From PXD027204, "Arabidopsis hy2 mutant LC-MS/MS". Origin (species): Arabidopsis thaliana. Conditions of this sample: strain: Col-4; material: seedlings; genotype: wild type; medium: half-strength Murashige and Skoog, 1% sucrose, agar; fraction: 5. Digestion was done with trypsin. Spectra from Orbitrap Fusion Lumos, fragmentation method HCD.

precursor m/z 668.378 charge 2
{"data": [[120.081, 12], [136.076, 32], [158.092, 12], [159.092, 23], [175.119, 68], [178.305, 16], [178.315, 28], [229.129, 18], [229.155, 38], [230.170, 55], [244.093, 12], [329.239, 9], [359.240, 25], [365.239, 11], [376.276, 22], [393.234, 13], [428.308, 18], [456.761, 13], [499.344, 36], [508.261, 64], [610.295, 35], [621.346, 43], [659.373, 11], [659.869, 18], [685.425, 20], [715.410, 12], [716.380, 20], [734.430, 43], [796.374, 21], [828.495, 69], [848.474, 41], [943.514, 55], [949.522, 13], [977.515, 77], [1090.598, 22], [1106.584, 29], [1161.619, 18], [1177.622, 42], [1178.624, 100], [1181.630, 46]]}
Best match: (tmt)-YDLLNELAR (confidence 99%)
Modified residues: a TMT 6/10/11-plex tag on the N-terminus; Calculated monoisotopic mass: 1334.7397 Da; Intensity explained: 57%; Precursor neutral mass: 1334.741 Da; Residues whose order the peaks leave open: none
Explained peaks: b6 = 977.515 | y7 = 828.495 | y1 = 175.119 | b2 = 508.261 | y8 = 943.514 | whole tag = 230.170 | b3 = 621.346 | b4 = 734.430 | b5 = 848.474 | Imm-Y = 136.076 | y3 = 359.240 | b7 = 1090.598 | y2-NH3 = 229.129 | p-NH3^2 = 659.869 | a6 = 949.522 | b1 = 393.234 | NE internal = 244.093 | y1-NH3 = 158.092 | y6 = 715.410 | p-H2O^2 = 659.373 | a1 = 365.239